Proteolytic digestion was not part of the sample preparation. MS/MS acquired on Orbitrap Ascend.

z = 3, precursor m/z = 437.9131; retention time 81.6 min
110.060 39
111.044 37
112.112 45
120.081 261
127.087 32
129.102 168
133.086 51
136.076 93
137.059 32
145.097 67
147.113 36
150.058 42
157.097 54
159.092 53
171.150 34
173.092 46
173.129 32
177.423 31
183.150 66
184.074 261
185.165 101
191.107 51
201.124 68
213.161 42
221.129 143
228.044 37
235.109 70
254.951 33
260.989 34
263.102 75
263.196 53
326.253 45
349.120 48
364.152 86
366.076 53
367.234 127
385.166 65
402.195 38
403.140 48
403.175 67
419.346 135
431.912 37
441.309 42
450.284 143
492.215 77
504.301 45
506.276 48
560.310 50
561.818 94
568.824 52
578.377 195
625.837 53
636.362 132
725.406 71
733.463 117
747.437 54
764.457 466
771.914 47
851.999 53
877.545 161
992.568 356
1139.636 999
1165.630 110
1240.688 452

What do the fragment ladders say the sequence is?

Neutral mass 1310.717 Da (precursor m/z 437.9131, 3+).

From a start of water plus a proton (19.018), the y ions read from the C-terminal end:
y1 147.113: +128.095 = K
y3 450.284: +303.171 = a gap that fits F + R (order open)
y4 578.377: +128.093 = K
y5 764.457: +186.080 = W
y6 877.545: +113.088 = L/I
y7 992.568: +115.023 = D
y8 1139.636: +147.068 = F
y9 1240.688: +101.052 = T
Remaining mass between the last y ion and MH+: 71.04 = A

b ions read from the N-terminal end; the starting point is a proton (1.007):
b2 173.092: +172.085 = a gap that fits A + T (order open)
b? 1165.630: +992.538 = an unresolved gap
MH+ - H2O - last b ion: 128.08 = K

The steps fix ATFDLWK<gap 303.171>K, where a mass stands for residues that they leave open. L stands for leucine or isoleucine, which have the same mass.

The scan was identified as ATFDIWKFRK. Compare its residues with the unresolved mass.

Gap 303.171 -> FR (303.170)
Total: 1310.714 Da calculated, 1310.717 Da from the precursor.

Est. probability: 99%
Annotated peaks:
- 120.081: Imm-F
- 129.102: y1-H2O+
- 145.097: a2+
- 147.113: y1+
- 159.092: Imm-W
- 173.092: b2+
- 235.109: int(FD-CO)
- 263.102: int(FD)
- 364.152: int(TFD)
- 431.912: parent-H2O+++
- 450.284: y3+
- 578.377: y4+
- 747.437: y5-NH3+
- 764.457: y5+
- 877.545: y6+
- 992.568: y7+
- 1139.636: y8+
- 1165.630: b9+
- 1240.688: y9+